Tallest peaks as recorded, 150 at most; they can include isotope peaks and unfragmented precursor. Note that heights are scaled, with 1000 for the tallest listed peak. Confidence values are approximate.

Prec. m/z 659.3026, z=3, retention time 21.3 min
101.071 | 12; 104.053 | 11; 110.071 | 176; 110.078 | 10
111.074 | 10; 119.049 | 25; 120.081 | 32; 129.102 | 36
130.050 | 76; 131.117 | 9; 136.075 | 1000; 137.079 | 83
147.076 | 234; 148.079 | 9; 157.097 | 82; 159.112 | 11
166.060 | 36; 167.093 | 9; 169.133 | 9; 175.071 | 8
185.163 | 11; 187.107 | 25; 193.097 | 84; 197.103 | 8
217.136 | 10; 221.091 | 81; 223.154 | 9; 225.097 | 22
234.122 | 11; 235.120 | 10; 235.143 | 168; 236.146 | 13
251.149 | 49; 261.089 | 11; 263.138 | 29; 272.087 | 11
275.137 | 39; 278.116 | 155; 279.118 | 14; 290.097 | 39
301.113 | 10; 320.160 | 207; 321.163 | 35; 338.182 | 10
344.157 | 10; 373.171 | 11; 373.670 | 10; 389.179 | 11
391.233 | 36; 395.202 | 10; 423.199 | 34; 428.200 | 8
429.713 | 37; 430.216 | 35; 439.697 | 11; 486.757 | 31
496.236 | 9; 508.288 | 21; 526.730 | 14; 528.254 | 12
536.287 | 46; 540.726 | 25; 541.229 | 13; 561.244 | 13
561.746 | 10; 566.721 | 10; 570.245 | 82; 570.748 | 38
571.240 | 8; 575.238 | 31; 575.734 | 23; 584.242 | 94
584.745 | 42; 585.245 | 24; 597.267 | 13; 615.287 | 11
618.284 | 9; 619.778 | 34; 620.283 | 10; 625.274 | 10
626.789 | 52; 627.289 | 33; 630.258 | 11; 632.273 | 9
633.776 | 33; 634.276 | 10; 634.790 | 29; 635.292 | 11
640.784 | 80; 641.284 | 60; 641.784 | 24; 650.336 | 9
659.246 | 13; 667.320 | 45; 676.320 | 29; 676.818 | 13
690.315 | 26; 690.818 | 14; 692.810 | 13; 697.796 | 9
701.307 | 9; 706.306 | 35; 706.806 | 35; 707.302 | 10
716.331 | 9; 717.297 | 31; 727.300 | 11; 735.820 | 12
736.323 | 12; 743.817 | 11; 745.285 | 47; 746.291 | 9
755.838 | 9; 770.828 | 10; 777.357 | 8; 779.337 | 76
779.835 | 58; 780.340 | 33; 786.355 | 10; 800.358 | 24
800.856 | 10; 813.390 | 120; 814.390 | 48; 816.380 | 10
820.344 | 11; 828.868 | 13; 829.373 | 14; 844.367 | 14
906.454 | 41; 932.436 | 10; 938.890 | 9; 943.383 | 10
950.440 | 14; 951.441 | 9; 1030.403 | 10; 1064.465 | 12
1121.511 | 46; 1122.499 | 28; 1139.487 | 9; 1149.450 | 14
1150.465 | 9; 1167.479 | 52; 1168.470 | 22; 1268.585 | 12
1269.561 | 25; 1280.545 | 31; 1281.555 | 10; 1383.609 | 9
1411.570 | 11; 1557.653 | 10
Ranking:
1. VGYVSSDFGNHPTSHLMQ - almost certain, 99%
Modified residues: none; Molecular formula: C86H126N24O28S; Monoisotopic mass: 1974.8894 Da; Error: -1.7 ppm; Precursor neutral mass: 1974.886 Da; Cleavage: one end was not made by the enzyme; Order not fixed by the main ion series: V1-G2, G9-N10, H15-L16
Ion assignments: 147.076 is y1; 278.116 is y2; 528.254 is y4; 615.287 is y5; 716.331 is y6; 813.390 is y7; 950.440 is y8; 1121.511 is y10; 1268.585 is y11; 634.790 is y11(2+); 1383.609 is y12; 735.820 is y13(2+); 1557.653 is y14; 779.337 is y14(2+); 828.868 is y15(2+); 157.097 is b2; 320.160 is b3; 130.050 is y1-17; 261.089 is y2-17; 597.267 is y5-18; 932.436 is y8-18; 727.300 is y13-17(2+); 770.828 is y14-17(2+); 820.344 is y15-17(2+); 690.315 is b7-18; 129.102 is a2; 159.112 is internal VS-28; 175.071 is internal SS; 187.107 is internal VS; 193.097 is internal GY-28; 197.103 is internal SH-28; 221.091 is internal GY; 223.154 is internal HL-28; 225.097 is internal SH; 235.120 is internal HP; 235.143 is internal YV-28; 251.149 is internal HL; 263.138 is internal YV; 272.087 is internal SSD-18; 290.097 is internal SSD; 338.182 is internal SHL; 423.199 is internal HPTS; 667.320 is internal PTSHLM; 101.071 is Q immonium; 104.053 is M immonium; 110.071 is H immonium; 120.081 is F immonium; 136.075 is Y immonium; 111.074 is H immonium 13C; 137.079 is Y immonium 13C; 148.079 is y1 13C; 236.146 is internal YV-28 13C; 279.118 is y2 13C; 321.163 is b3 13C; 635.292 is y11(2+) 13C; 736.323 is y13(2+) 13C; 779.835 is y14(2+) 13C; 780.340 is y14(2+) 13C2; 814.390 is y7 13C; 829.373 is y15(2+) 13C; 951.441 is y8 13C

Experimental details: Enzyme: trypsin. Note that the instrument was Q Exactive.